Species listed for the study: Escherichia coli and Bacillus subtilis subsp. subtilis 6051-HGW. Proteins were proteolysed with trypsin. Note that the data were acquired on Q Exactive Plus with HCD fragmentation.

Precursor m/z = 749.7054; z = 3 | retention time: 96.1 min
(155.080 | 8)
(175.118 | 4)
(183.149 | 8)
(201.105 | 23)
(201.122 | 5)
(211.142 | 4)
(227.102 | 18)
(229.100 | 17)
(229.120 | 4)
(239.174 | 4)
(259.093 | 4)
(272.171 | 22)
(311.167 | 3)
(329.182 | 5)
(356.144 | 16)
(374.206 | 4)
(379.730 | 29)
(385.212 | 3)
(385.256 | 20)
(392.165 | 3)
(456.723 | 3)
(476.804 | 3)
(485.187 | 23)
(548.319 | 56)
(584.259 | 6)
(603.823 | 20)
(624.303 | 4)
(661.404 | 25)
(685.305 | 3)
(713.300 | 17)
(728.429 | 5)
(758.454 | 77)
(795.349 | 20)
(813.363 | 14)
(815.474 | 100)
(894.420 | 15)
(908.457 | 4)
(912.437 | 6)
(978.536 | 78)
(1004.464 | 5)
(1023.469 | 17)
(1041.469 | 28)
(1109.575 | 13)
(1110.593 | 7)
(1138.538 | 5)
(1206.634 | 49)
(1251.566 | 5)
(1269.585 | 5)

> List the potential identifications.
{"VAGTPEEEVEPMYGPLYLPR": "confident"}

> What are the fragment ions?
m/z 155.08: GP internal
m/z 175.12: y_1+
m/z 183.15: PL-CO internal
m/z 201.11: PM-CO internal
m/z 201.12: EV-CO internal
m/z 211.14: PL internal
m/z 227.10: PE internal
m/z 229.10: PM internal
m/z 229.12: EV internal
m/z 259.09: EE internal
m/z 272.17: y_2+
m/z 311.17: b_4-H2O+
m/z 329.18: b_4+
m/z 356.14: PEE internal
m/z 374.21: PLY internal
m/z 379.73: y_6++
m/z 385.26: y_3+
m/z 392.17: PMY internal
m/z 485.19: PEEE internal
m/z 548.32: y_4+
m/z 584.26: PEEEV internal
m/z 603.82: y_10++
m/z 661.40: y_5+
m/z 713.30: PEEEVE internal
m/z 758.45: y_6+
m/z 795.35: b_8-H2O+
m/z 813.36: b_8+
m/z 815.47: y_7+
m/z 894.42: b_9-H2O+
m/z 912.44: b_9+
m/z 978.54: y_8+
m/z 1023.47: b_10-H2O+
m/z 1041.47: b_10+
m/z 1109.58: y_9+
m/z 1138.54: b_11+
m/z 1206.63: y_10+
m/z 1251.57: b_12-H2O+
m/z 1269.59: b_12+

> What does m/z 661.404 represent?
Ion y_5+ is the peak at m/z 661.404: the last 5 residues (LYLPR), charge 1+.